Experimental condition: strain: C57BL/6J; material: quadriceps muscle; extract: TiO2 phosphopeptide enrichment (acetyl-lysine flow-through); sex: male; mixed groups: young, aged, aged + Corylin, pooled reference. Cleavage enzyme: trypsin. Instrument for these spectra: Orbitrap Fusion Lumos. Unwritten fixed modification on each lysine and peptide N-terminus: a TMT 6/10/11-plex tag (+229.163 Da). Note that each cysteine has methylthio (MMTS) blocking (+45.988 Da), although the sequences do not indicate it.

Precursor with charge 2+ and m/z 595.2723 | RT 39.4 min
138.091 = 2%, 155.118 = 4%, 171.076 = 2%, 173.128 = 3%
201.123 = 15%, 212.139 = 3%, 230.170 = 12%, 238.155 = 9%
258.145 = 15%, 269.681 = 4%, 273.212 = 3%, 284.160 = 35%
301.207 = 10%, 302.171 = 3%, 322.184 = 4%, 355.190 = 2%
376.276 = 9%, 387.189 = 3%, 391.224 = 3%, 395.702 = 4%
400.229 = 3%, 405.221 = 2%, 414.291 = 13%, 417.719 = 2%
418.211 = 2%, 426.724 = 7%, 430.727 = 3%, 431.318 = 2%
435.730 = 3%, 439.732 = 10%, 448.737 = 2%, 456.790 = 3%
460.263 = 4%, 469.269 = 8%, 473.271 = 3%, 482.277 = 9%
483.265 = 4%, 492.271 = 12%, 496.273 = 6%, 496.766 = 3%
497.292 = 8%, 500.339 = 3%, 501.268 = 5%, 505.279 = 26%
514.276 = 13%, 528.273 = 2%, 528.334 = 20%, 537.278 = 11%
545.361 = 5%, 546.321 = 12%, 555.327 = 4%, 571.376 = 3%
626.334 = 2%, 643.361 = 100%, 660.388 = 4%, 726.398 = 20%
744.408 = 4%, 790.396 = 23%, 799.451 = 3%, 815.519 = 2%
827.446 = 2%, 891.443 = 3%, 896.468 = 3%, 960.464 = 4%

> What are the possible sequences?
ALNDM(+15.99)TS(+79.97)I, 0.98

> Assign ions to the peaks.
ion	m/z
y2-98	201.123
cleaved tag	230.170
a1	273.212
b1	301.207
y3-98	302.171
b2	414.291
a3	500.339
b3	528.334
b4-17	626.334
b4	643.361
b5-64	726.398
b5	790.396
b6-64	827.446
b6	891.443
b7-98	960.464

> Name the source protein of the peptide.
Tropomyosin alpha-3 chain (Tpm3, P21107), residues 278 to 285 (not unique: other genes encoding it, 1).

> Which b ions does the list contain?
b1, b2, b3, b4, b5 and b6.

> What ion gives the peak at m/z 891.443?
Ion b6 is the peak at m/z 891.443: the first 6 residues (ALNDMT), charge 1+.